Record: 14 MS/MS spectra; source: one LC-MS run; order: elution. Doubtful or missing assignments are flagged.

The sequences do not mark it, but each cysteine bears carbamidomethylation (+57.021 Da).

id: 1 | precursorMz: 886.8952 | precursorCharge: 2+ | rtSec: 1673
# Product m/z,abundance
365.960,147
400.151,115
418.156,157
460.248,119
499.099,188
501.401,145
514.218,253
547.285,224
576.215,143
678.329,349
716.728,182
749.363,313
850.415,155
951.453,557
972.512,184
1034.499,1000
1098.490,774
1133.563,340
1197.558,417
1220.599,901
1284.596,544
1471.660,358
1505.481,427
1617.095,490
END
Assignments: [(460.248, "y4"), (547.285, "y5 +S"), (678.329, "y6 +M"), (749.363, "y7 +A"), (850.415, "y8 +T"), (951.453, "y9 +T"), (1098.490, "y10 +M(ox)"), (1197.558, "y11 +V"), (1284.596, "y12 +S"), (418.156, "b4"), (576.215, "b6 +AS"), (1133.563, "y11-CH4SO"), (1220.599, "y12-CH4SO"), (400.151, "b4-H2O")]
Peptide matches: {"NSTDASVM(ox)TTAMSGVER": "99%"}
Modifications: oxidation on M8
Measured neutral mass: 1771.776 Da

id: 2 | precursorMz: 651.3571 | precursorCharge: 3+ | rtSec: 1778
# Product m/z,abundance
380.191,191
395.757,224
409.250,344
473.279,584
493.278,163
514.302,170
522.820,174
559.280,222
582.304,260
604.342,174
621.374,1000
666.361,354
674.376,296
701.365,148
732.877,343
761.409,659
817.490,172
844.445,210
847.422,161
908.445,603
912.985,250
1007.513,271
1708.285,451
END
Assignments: [(674.376, "y6"), (761.409, "y7 +S"), (908.445, "y8 +M(ox)"), (1007.513, "y9 +V"), (621.374, "b5"), (817.490, "b7 +PV"), (409.250, "b7^2+"), (473.279, "b8^2+ +Q"), (522.820, "b9^2+ +V"), (732.877, "b13^2+"), (844.445, "y8-CH4SO"), (559.280, "y10-H2O^2+"), (847.422, "y15-NH3^2+"), (604.342, "b5-NH3"), (514.302, "b9-NH3^2+"), (666.361, "b12-H2O^2+"), (493.278, "int LELH")]
Peptide matches: {"KLELHPVQVM(ox)SADEIVK": "90%"}
Modifications: oxidation on M10
Measured neutral mass: 1951.049 Da

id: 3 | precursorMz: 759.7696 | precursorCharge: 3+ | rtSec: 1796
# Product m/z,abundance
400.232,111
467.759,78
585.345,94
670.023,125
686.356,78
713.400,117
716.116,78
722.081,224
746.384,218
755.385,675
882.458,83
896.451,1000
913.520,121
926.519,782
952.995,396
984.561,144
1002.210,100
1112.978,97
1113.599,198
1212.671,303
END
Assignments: [(400.232, "y3 +PQR"), (585.345, "y5 +GK"), (713.400, "y6 +Q"), (913.520, "y8 +SL"), (984.561, "y9 +A"), (1113.599, "y10 +E"), (1212.671, "y11 +V"), (926.519, "y17^2+")]
Peptide matches: {"IPSKPISQTIVEASLQGKPQR": "90%"}
Modifications: none
Measured neutral mass: 2276.287 Da

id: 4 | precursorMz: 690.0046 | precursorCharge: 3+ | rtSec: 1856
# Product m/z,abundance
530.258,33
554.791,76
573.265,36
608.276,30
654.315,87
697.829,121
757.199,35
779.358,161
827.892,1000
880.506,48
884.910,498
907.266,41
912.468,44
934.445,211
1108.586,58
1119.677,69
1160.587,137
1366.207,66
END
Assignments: [(530.258, "y4"), (654.315, "y10^2+"), (697.829, "y11^2+ +S"), (779.358, "y12^2+ +Y"), (827.892, "y13^2+ +P"), (884.910, "y14^2+ +N"), (934.445, "y15^2+ +V")]
Peptide matches: {"VTVNPYSYTEEVRPEER": "90%"}
Modifications: none
Measured neutral mass: 2066.992 Da

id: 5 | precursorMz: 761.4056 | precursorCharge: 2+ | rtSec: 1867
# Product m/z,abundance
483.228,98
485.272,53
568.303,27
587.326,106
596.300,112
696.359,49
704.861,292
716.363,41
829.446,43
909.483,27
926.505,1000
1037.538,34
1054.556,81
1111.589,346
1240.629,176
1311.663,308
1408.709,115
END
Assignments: [(587.326, "y6"), (716.363, "y7 +E"), (829.446, "y8 +L"), (926.505, "y9 +P"), (1054.556, "y10 +Q"), (1111.589, "y11 +G"), (1240.629, "y12 +E"), (1311.663, "y13 +A"), (1408.709, "y14 +P"), (704.861, "y14^2+"), (596.300, "b6"), (909.483, "y9-NH3"), (1037.538, "y10-NH3"), (696.359, "y14-NH3^2+")]
Peptide matches: {"LPAEGQPLEGLQGGR": "99%"}
Modifications: none
Measured neutral mass: 1520.797 Da

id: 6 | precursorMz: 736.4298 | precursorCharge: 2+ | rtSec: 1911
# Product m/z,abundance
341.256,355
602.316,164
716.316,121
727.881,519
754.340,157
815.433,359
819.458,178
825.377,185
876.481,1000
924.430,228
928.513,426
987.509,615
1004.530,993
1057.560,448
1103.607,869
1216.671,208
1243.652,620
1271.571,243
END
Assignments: [(819.458, "y8"), (876.481, "y9 +G"), (1004.530, "y10 +Q"), (1103.607, "y11 +V"), (1216.671, "y12 +L"), (987.509, "y10-NH3")]
Peptide matches: {"IAALVQGSANSSILK": "90%"}
Modifications: none
Measured neutral mass: 1470.845 Da

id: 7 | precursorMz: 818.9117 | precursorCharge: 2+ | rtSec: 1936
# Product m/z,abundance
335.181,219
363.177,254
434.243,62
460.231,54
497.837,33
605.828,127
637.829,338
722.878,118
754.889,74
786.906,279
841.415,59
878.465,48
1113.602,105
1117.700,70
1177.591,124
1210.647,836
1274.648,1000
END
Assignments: [(434.243, "y3 +TWK"), (1177.591, "y10"), (1274.648, "y11 +P"), (637.829, "y11^2+"), (754.889, "y13^2+ +PH"), (363.177, "b4"), (460.231, "b5 +P"), (1113.602, "y10-CH4SO"), (1210.647, "y11-CH4SO"), (605.828, "y11-CH4SO^2+"), (335.181, "a4")]
Peptide matches: {"GAPHPPSLLM(ox)ADTWK": "90%"}
Modifications: oxidation on M10
Measured neutral mass: 1635.809 Da

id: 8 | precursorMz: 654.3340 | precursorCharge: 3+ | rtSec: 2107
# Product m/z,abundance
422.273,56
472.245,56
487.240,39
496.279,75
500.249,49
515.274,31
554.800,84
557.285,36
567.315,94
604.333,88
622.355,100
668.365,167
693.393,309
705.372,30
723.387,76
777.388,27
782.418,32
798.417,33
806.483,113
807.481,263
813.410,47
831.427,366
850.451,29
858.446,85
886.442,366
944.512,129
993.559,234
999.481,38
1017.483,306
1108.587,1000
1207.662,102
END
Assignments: [(496.279, "y4"), (567.315, "y5 +A"), (668.365, "y6 +T"), (831.427, "y7 +Y"), (944.512, "y8 +I"), (723.387, "b8"), (886.442, "b9 +Y"), (1017.483, "b10 +M"), (813.410, "y7-H2O"), (705.372, "b8-H2O"), (999.481, "b10-H2O"), (858.446, "a9")]
Peptide matches: {"GVLHTTGGYMIYTATTFK": "90%"}
Modifications: none
Measured neutral mass: 1959.980 Da
Likely co-fragmented peptide: VVDWLAAEFKK [z=2] - b4 500.249, y5 622.355, y6 693.393, y7 806.483

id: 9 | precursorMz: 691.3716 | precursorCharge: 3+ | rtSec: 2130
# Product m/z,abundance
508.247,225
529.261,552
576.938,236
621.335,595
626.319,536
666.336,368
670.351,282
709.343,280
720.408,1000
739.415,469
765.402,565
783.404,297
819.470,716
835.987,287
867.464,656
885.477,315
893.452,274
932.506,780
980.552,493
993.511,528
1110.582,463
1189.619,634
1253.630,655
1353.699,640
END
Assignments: [(666.336, "y6"), (765.402, "y7 +V"), (993.511, "y9 +DI"), (1253.630, "y11 +LM(ox)"), (932.506, "y17^2+"), (508.247, "b5"), (621.335, "b6 +L"), (720.408, "b7 +V"), (819.470, "b8 +V")]
Peptide matches: {"AHELGLVVLM(ox)DIVHSHASK": "90%"}
Modifications: oxidation on M10
Measured neutral mass: 2071.093 Da

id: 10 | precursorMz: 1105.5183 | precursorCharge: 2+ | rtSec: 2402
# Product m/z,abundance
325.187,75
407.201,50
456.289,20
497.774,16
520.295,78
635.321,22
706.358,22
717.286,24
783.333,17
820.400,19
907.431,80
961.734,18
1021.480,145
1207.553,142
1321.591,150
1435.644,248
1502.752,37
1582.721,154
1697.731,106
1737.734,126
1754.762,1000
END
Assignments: [(407.201, "y3 +MTR"), (520.295, "y4 +I"), (635.321, "y5 +D"), (706.358, "y6 +A"), (820.400, "y7 +N"), (907.431, "y8 +S"), (1021.480, "y9 +N"), (1207.553, "y10 +W"), (1321.591, "y11 +N"), (1435.644, "y12 +N"), (1582.721, "y13 +F"), (1697.731, "y14 +D"), (1754.762, "y15 +G"), (456.289, "b5"), (783.333, "y13-NH3^2+"), (1737.734, "y15-NH3"), (325.187, "b4-H2O")]
Peptide matches: {"AASLIGDFNNWNSNADIMTR": "99%"}
Modifications: none
Measured neutral mass: 2209.022 Da

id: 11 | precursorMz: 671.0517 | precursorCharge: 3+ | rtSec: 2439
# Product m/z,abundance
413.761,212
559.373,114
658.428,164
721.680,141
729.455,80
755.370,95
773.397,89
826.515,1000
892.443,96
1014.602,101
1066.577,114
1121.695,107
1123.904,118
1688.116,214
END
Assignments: [(658.428, "y6"), (729.455, "y7 +A"), (826.515, "y8 +P"), (413.761, "y8^2+"), (1014.602, "y10 +ST"), (1066.577, "b10-H2O")]
Peptide matches: {"VWVGQNSLLSTPAVSAIIR": "60%"}
Measured neutral mass: 2010.133 Da

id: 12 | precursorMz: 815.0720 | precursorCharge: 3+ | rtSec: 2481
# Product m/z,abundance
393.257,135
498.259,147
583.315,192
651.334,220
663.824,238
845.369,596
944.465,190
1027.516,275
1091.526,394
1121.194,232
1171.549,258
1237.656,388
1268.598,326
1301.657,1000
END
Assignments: [(583.315, "y5"), (845.369, "y7 +M(ox)D"), (944.465, "y8 +V"), (1091.526, "y9 +F"), (1301.657, "y11 +PL"), (651.334, "y11^2+"), (1237.656, "y11-CH4SO")]
Peptide matches: {"AAGASWIQLDEPLFVM(ox)DLEGHK": "60%"}
Measured neutral mass: 2442.194 Da

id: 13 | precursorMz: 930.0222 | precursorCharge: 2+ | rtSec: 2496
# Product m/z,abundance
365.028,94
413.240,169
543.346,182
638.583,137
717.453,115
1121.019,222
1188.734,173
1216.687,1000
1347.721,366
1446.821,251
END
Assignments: [(543.346, "y5"), (1216.687, "y11"), (1347.721, "y12 +M"), (1446.821, "y13 +V"), (413.240, "b4")]
Peptide matches: {"GELIVMPYNVSLPVSLK": "90%"}
Modifications: none
Measured neutral mass: 1858.030 Da

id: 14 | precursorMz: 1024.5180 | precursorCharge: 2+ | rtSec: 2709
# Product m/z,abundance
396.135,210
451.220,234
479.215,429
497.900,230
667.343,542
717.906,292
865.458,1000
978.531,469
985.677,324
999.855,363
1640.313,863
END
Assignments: [(667.343, "y5"), (865.458, "y7 +PT"), (978.531, "y8 +L"), (479.215, "b4"), (451.220, "a4")]
Peptide matches: {"SLDYISDYILPTPFEFK": "90%"}
Modifications: none
Measured neutral mass: 2047.021 Da

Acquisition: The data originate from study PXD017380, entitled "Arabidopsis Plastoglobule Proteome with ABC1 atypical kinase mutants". The analysed material came from Arabidopsis thaliana. Conditions of this sample: strain: Col-0; time: 2.5 weeks growth; medium: soil, 16 hour photoperiod. Digestion was done with trypsin. The measurements were made on Q Exactive.